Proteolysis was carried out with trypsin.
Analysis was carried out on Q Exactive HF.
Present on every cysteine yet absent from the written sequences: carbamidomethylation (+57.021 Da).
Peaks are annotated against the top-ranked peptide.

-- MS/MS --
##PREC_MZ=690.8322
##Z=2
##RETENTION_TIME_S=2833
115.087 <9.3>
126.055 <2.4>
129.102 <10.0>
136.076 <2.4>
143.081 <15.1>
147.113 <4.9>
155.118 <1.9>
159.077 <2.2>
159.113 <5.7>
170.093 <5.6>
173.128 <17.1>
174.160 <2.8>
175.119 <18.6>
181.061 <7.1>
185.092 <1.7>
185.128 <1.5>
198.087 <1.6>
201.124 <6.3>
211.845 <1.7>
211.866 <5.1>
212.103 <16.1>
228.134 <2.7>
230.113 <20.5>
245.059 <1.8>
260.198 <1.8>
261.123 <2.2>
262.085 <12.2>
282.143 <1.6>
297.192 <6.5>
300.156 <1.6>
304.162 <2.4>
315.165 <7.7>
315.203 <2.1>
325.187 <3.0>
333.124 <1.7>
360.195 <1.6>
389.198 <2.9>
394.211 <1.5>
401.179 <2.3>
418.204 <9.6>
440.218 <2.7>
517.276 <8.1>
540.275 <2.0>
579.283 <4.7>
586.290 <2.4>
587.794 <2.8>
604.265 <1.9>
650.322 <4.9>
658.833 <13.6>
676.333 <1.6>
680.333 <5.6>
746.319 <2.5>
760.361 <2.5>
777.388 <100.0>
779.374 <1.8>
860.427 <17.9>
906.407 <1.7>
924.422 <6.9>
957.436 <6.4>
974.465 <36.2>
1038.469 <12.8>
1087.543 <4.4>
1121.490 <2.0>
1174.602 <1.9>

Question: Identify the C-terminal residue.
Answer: R, that is, arginine.

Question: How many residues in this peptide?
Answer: The peptide is 12 residues long.

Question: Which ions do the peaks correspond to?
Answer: 175.12 = y1 +R, 304.16 = y2 +E, 418.20 = y3 +N, 517.28 = y4 +V, 680.33 = y5 +Y, 777.39 = y6 +P, 389.20 = y6++, 924.42 = y7 +M[+15.9949], 1038.47 = y8 +N, 143.08 = b2 +AA, 230.11 = b3 +S, 401.18 = y3-NH3, 760.36 = y6-NH3, 860.43 = y7-CH4SO, 906.41 = y7-H2O, 974.47 = y8-CH4SO, 1087.54 = y9-CH4SO, 212.10 = b3-H2O, 325.19 = b4-H2O, 440.22 = b5-NH3, 540.28 = b6-CH4SO, 115.09 = a2, 658.83 = prec-CH4SO++, 159.08 = internal AS, 173.13 = internal SI-CO, 201.12 = internal SI, 228.13 = internal IN, 261.12 = internal PY, 262.09 = internal NM[+15.9949], 315.17 = internal SIN, 360.20 = internal PYV, 136.08 = immonium Y

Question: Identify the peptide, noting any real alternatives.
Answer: AASINM[+15.9949]PYVNER, probability 99%